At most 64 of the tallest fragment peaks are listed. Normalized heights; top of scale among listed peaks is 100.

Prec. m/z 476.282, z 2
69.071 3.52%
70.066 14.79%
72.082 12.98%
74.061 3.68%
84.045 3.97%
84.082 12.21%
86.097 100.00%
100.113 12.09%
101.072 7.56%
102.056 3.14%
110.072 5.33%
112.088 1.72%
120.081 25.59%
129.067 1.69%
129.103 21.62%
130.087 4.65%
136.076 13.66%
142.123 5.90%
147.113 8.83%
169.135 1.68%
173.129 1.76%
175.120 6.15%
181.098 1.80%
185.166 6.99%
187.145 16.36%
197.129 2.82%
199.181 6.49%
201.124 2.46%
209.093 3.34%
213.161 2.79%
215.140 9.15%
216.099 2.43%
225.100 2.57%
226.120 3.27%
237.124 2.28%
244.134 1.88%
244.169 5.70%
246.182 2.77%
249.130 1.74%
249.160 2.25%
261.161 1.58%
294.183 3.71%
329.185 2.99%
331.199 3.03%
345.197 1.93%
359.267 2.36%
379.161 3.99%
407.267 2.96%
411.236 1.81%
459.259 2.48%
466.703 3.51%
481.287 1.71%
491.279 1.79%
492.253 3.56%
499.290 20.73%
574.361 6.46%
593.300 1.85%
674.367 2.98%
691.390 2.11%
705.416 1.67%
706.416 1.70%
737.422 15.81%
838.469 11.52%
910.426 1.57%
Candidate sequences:
* ITYSQIVK	99%
Modified residues: none; Formula: C44H74N10O13; Calculated mass: 950.5437 Da; Intensity explained: 62%; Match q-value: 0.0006; Protein: Rab proteins geranylgeranyltransferase component A 2 (CHML, P26374); Protein positions: 217-224; Measured neutral mass: 950.549 Da
Peaks accounted for:
69.071 3.52% (?)
70.066 14.79% (?)
72.082 12.98% (immonium V)
74.061 3.68% (immonium T)
84.045 3.97% (immonium Q-NH3)
84.082 12.21% (immonium K-NH3)
86.097 100.00% (immonium L/I)
100.113 12.09% (?)
101.072 7.56% (immonium Q)
102.056 3.14% (?)
110.072 5.33% (?)
112.088 1.72% (?)
120.081 25.59% (?)
129.067 1.69% (?)
129.103 21.62% (y1-H2O)
130.087 4.65% (y1-NH3)
136.076 13.66% (immonium Y)
142.123 5.90% (?)
147.113 8.83% (y1)
169.135 1.68% (?)
173.129 1.76% (?)
175.120 6.15% (?)
181.098 1.80% (?)
185.166 6.99% (internal IV-CO)
187.145 16.36% (a2)
197.129 2.82% (b2-H2O)
199.181 6.49% (?)
201.124 2.46% (?)
209.093 3.34% (?)
213.161 2.79% (internal IV)
215.140 9.15% (b2)
216.099 2.43% (internal SQ)
225.100 2.57% (?)
226.120 3.27% (?)
237.124 2.28% (?)
244.134 1.88% (?)
244.169 5.70% (y4^2+)
246.182 2.77% (y2)
249.130 1.74% (?)
249.160 2.25% (?)
261.161 1.58% (?)
294.183 3.71% (?)
329.185 2.99% (internal SQI)
331.199 3.03% (?)
345.197 1.93% (?)
359.267 2.36% (y3)
379.161 3.99% (internal YSQ)
407.267 2.96% (?)
411.236 1.81% (?)
459.259 2.48% (?)
466.703 3.51% (?)
481.287 1.71% (?)
491.279 1.79% (?)
492.253 3.56% (?)
499.290 20.73% (?)
574.361 6.46% (y5)
593.300 1.85% (b5)
674.367 2.98% (?)
691.390 2.11% (?)
705.416 1.67% (?)
706.416 1.70% (?)
737.422 15.81% (y6)
838.469 11.52% (y7)
910.426 1.57% (?)

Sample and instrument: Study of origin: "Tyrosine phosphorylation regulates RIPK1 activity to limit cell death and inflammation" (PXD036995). Organism: Homo sapiens. Sample conditions: strain: HEK293T; material: cells; genotype: overexpression of Flag-tagged human RIPK1; treatment: anti-Flag pull-down of Flag-RIPK1; extract: anti-Flag immunoprecipitate, in-gel tryptic digest. Enzymatic digestion was performed using trypsin. Fragmentation by HCD; spectra measured on Orbitrap Fusion.